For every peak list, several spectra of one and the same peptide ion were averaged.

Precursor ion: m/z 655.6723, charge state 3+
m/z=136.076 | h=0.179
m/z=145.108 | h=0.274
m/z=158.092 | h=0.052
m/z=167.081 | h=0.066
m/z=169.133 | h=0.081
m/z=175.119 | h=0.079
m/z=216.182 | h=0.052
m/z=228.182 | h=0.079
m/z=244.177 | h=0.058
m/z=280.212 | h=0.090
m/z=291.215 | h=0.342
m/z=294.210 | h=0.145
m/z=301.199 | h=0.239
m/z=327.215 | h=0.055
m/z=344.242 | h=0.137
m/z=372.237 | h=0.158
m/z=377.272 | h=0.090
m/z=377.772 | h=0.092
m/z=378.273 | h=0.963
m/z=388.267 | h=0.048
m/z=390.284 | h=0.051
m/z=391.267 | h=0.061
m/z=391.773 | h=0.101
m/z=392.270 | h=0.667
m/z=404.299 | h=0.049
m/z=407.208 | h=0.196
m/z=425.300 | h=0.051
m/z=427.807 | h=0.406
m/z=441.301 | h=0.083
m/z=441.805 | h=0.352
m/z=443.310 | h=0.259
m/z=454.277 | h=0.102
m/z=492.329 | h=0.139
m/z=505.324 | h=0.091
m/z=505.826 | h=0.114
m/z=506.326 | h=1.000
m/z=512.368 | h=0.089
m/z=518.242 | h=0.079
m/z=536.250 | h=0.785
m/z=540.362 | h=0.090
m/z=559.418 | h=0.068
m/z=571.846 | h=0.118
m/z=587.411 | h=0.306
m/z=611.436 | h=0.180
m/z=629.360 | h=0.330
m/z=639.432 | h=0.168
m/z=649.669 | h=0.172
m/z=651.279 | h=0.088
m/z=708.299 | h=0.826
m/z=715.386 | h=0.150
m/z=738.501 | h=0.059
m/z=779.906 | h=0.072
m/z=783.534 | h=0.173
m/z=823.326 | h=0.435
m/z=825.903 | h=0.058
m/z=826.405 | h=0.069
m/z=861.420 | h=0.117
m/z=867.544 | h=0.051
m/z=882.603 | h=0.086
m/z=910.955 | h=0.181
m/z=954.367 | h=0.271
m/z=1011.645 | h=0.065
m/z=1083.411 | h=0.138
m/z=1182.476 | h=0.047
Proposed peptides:
  [iTRAQ4plex]-VAK[iTRAQ4plex]PVVEMDGDEMTR 0.99
Share of listed intensity explained: 62%; Backbone bonds with an ion: 12 of 14
Identified fragments:
145.108	whole tag
158.092	y(1)-NH3
175.119	y(1)
216.182	a(1)
244.177	b(1)
294.210	b(3)++
344.242	internal AK[iTRAQ4plex]
392.270	b(5)++
407.208	y(3)
441.301	internal AK[iTRAQ4plex]P
441.805	b(6)++
506.326	b(7)++
518.242	y(4)-H2O
536.250	y(4)
540.362	internal AK[iTRAQ4plex]PV
559.418	a(3)
571.846	b(8)++
587.411	b(3)
629.360	b(9)++
649.669	prec-H2O+++
651.279	y(5)
708.299	y(6)
715.386	b(11)++
779.906	b(12)++
783.534	b(5)
823.326	y(7)
825.903	y(13)++
826.405	y(13)++ iso1
861.420	y(14)++
882.603	b(6)
954.367	y(8)
1011.645	b(7)
1083.411	y(9)
1182.476	y(10)

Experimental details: This one is from Plasmodium falciparum. Dissociation method: HCD.